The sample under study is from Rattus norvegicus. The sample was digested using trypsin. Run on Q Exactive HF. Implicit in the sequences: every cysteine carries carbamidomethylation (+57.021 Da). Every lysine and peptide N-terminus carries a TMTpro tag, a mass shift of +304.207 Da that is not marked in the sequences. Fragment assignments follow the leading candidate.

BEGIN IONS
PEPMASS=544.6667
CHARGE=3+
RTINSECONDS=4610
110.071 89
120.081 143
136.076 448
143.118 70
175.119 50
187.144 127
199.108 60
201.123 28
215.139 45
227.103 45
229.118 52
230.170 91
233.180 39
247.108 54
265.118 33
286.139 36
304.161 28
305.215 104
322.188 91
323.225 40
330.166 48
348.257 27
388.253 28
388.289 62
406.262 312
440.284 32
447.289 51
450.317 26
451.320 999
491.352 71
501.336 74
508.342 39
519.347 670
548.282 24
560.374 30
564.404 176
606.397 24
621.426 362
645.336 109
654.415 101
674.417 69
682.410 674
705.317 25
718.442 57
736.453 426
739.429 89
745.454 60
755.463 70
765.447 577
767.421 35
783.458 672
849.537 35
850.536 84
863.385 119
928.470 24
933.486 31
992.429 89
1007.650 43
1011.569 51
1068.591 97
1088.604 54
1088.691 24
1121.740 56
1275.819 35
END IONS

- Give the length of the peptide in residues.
  9 residues in total.

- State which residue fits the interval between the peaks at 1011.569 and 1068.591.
  The match is glycine (G): gap 57.022, residue mass 57.021.

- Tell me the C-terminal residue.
  Lysine [K].

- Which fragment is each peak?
  y1 at 451.320, y2 at 564.404, y3 at 621.426, y4 at 736.453, y5 at 849.537, b1 at 406.262, b2 at 519.347, b3 at 682.410, b4 at 783.458, b6 at 1011.569, b7 at 1068.591, y4-18 at 718.442, b2-18 at 501.336, b4-18 at 765.447, a2 at 491.352, a3 at 654.415, a4 at 755.463, internal TI-28 at 187.144, internal ID-28 at 201.123, internal TI at 215.139, internal ID at 229.118, internal YT-18 at 247.108, internal YT at 265.118, internal IDG at 286.139, internal TID at 330.166, immonium Y at 136.076, whole tag at 305.215

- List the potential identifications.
  TIYTIDGLK
ID confidence: confident, 99%
Competing matches: nothing close

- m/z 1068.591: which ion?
  The ion b7 accounts for m/z 1068.591: the first 7 residues (TIYTIDG), charge 1+.